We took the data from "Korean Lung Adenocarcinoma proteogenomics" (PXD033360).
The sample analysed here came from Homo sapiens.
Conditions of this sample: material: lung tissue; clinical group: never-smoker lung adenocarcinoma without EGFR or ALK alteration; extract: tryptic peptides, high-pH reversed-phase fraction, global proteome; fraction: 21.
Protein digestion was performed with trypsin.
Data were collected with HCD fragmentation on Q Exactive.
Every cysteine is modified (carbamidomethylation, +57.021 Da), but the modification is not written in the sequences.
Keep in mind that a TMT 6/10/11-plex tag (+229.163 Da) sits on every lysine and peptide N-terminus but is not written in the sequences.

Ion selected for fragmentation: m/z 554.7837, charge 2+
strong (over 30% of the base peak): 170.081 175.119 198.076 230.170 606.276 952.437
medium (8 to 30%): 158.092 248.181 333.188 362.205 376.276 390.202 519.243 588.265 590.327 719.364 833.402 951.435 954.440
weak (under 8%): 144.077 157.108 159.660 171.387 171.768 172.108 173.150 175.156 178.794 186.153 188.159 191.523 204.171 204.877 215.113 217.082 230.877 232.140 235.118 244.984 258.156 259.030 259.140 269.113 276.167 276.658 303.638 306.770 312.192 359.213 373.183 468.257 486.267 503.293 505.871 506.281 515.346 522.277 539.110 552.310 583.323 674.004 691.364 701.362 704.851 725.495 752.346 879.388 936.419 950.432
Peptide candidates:
1. CESLNTR, 99%
Mods: only the fixed ones; Calculated monoisotopic mass: 1107.5545 Da; Mass error: -1.5 ppm; Bond coverage: 6 of 6; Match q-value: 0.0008; Measured neutral mass: 1107.553 Da; Residues whose order the peaks leave open: none
Fragment matches: 157.108 (y1-H2O+) | 158.092 (y1-NH3+) | 175.119 (y1+) | 230.170 (tag ion) | 258.156 (y2-H2O+) | 259.140 (y2-NH3+) | 276.167 (y2+) | 362.205 (a1+) | 373.183 (y3-NH3+) | 390.202 (b1+) | 486.267 (y4-NH3+) | 503.293 (y4+) | 519.243 (b2+) | 588.265 (b3-H2O+) | 590.327 (y5+) | 606.276 (b3+) | 691.364 (a4+) | 719.364 (b4+) | 833.402 (b5+)